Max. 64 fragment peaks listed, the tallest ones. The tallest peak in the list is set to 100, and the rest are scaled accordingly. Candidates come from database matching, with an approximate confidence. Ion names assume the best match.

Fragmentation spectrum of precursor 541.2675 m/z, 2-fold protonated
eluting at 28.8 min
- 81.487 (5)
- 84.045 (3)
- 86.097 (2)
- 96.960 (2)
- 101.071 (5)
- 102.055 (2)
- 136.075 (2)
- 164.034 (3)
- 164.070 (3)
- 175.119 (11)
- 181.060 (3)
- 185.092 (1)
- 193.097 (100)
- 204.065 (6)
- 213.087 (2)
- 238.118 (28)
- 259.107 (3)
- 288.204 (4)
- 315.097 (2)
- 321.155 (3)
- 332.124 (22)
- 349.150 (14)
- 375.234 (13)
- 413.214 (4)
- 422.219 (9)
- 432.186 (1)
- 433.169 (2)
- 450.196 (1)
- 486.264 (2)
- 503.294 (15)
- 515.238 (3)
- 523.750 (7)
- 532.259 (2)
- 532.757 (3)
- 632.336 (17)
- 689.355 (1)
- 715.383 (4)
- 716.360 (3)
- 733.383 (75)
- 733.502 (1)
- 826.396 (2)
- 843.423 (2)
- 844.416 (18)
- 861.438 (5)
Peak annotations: 84.045 (imm E-H2O), 86.097 (imm L/I), 101.071 (imm Q), 102.055 (imm E), 136.075 (imm Y), 175.119 (y1), 193.097 (a1), 288.204 (y2), 321.155 (a2), 332.124 (b2-NH3), 349.150 (b2), 375.234 (y3), 422.219 (y7-H2O++), 432.186 (b3-H2O), 433.169 (b3-NH3), 450.196 (b3), 486.264 (y4-NH3), 503.294 (y4), 532.259 (prec-H2O++), 532.757 (prec-NH3++), 632.336 (y5), 716.360 (y6-NH3), 733.383 (y6), 843.423 (y7-H2O), 844.416 (y7-NH3), 861.438 (y7)
Proposed sequence: [Carbamidomethyl]-YQTEQSLR (45%)
Neutral mass: 1080.520 Da

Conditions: The specimen is from Homo sapiens. Proteins were proteolysed with trypsin. The fragmentation method was HCD, and the measurements were made on Q Exactive.